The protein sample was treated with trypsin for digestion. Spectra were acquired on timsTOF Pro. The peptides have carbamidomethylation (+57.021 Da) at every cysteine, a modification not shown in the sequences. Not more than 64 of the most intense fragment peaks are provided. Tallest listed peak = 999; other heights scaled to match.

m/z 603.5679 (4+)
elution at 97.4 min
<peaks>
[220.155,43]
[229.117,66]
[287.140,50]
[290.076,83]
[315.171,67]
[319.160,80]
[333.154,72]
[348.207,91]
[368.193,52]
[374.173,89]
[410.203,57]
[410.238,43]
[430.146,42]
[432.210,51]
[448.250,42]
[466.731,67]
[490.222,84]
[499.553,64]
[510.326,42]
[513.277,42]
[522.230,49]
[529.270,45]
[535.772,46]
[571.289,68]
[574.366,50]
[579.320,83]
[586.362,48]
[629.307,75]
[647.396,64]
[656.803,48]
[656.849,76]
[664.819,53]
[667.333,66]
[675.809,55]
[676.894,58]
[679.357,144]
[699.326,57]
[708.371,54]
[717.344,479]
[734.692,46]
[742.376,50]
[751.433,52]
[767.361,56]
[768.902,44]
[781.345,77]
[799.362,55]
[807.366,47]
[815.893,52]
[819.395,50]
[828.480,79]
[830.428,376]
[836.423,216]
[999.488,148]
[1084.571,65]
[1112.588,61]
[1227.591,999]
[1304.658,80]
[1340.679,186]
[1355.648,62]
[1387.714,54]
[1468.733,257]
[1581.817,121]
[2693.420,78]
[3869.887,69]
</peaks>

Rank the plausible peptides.
KAELHEQYIDIQLLLNGEER 0.99

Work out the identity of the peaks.
b10 1227.591
y6 717.344
y7 830.428
b12 1468.733
b7 836.423
b11 1340.679
b8 999.488
b13 1581.817
y4 490.222
b5 579.320
internal ID 229.117
b7-NH3^2 410.203
b6 708.371
b7-NH3 819.395

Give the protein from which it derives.
N-acetylneuraminate anomerase NanQ (nanQ, P45424), residues 61 to 80.

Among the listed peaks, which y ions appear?
y4, y6 and y7.

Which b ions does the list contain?
b5, b6, b7, b8, b10, b11, b12 and b13.

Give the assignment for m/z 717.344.
The ion observed at m/z 717.344 is y6. It represents the last 6 residues (LNGEER), charge 1+.